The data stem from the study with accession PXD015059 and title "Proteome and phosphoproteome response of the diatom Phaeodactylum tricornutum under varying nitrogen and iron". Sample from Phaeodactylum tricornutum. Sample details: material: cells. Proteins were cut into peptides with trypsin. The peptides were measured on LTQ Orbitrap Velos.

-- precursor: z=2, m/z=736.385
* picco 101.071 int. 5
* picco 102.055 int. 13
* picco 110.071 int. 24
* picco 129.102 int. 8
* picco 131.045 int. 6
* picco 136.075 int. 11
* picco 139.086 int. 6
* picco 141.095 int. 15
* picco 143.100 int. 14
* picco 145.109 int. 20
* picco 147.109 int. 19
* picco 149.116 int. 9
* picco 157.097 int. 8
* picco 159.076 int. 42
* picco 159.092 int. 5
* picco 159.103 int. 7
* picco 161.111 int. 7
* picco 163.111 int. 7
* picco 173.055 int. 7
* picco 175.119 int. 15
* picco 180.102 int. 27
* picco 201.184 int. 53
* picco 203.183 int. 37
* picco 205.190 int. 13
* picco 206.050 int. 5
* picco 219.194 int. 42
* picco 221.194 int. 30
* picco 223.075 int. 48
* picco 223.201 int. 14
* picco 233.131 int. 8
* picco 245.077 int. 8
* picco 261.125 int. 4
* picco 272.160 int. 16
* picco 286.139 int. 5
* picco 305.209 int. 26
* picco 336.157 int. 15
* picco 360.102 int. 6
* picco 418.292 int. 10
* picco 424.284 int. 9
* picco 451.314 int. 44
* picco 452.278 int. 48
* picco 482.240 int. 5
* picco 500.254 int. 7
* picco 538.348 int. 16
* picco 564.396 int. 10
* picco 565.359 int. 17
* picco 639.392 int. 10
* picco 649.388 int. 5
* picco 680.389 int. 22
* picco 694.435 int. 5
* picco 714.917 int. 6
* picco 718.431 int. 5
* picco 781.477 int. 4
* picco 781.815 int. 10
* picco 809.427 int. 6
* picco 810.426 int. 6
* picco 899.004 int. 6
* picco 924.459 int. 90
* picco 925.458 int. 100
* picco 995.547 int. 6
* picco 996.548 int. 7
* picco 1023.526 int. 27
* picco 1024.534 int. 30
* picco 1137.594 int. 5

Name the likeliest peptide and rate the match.
(itraq8)-FIDEN(deam)VILM(ox)G [0.99]

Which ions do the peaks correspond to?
[(102.055, "imm(E)"), (159.076, "y2-CH4SO"), (223.075, "y2"), (272.160, "y3-CH4SO"), (305.209, "cleaved tag"), (336.157, "y3"), (360.102, "internal-DEN(deam)"), (424.284, "a1"), (452.278, "b1"), (565.359, "b2"), (680.389, "b3"), (809.427, "b4"), (810.426, "b4 isotope"), (924.459, "b5"), (925.458, "b5 isotope"), (1023.526, "b6"), (1024.534, "b6 isotope")]

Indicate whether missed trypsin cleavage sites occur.
None were missed.

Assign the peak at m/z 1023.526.
The ion b6 gives the peak at m/z 1023.526; it corresponds to the first 6 residues (FIDENV), charge 1+.

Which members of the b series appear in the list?
b1, b2, b3, b4, b5 and b6.